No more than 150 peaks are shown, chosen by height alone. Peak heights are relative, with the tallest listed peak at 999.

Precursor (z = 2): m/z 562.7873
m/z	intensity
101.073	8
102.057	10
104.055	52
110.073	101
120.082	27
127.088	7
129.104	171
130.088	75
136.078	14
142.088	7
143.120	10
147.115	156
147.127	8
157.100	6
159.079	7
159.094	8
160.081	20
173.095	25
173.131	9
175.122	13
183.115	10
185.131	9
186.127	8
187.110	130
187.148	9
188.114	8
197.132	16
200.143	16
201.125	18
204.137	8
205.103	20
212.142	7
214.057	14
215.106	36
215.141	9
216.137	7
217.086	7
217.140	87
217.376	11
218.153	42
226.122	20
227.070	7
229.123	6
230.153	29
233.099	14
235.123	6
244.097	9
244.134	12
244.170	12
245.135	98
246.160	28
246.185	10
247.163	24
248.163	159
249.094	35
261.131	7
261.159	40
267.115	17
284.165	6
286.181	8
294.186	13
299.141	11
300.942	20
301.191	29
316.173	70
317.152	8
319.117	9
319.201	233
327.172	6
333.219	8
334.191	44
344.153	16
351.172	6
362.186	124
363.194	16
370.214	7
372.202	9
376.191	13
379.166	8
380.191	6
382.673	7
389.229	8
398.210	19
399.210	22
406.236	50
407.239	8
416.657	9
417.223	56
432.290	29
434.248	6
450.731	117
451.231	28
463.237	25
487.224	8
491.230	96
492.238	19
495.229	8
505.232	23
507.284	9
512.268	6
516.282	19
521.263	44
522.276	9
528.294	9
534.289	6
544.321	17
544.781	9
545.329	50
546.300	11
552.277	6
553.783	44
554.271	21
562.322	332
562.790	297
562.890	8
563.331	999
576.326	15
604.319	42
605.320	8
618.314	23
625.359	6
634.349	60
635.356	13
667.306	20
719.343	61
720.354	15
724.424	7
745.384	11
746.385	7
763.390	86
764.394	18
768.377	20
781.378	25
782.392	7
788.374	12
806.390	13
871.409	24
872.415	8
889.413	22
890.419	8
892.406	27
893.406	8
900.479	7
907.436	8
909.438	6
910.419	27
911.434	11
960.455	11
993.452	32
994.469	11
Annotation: 147.115 = y1; 218.153 = y2; 319.201 = y3; 406.236 = y4; 521.263 = y5; 634.349 = y6; 763.390 = y7; 450.731 = y8^2; 362.186 = b3; 491.230 = b4; 604.319 = b5; 719.343 = b6; 907.436 = b8; 129.104 = y1-H2O; 130.088 = y1-NH3; 200.143 = y2-H2O; 201.125 = y2-NH3; 301.191 = y3-H2O; 745.384 = y7-H2O; 351.172 = b6-H2O^2; 788.374 = b7-H2O; 889.413 = b8-H2O; 960.455 = b9-H2O; 197.132 = a2; 334.191 = a3; 463.237 = a4; 553.783 = precursor-H2O^2; 554.271 = precursor-NH3^2; 562.790 = precursor^2; 173.095 = internal-TA; 229.123 = internal-ID; 495.229 = internal-HEID; 101.073 = Imm-Q; 102.057 = Imm-E; 110.073 = Imm-H; 407.239 = y4 13C; 451.231 = y8^2 13C; 492.238 = b4 13C; 605.320 = b5 13C; 635.356 = y6 13C; 746.385 = y7-H2O 13C; 764.394 = y7 13C; 890.419 = b8-H2O 13C
Top hit: [Gln->pyro-Glu]-QLHEIDSTAK (very likely, 90%)
Mods: cyclisation to pyroglutamate on the N-terminus
Elemental formula: C48H77N13O18
Precursor error: +8.1 ppm
Cleavages seen: 8 of 9
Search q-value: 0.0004
Order not shown by the fragments: Q1-L2

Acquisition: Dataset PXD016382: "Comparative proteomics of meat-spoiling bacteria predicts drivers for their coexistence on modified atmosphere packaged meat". Sample conditions: material: bacterial cells; medium: meat simulation medium; time: exponential growth phase. The digesting enzyme was trypsin. How were the spectra acquired? On Q Exactive HF-X, using HCD.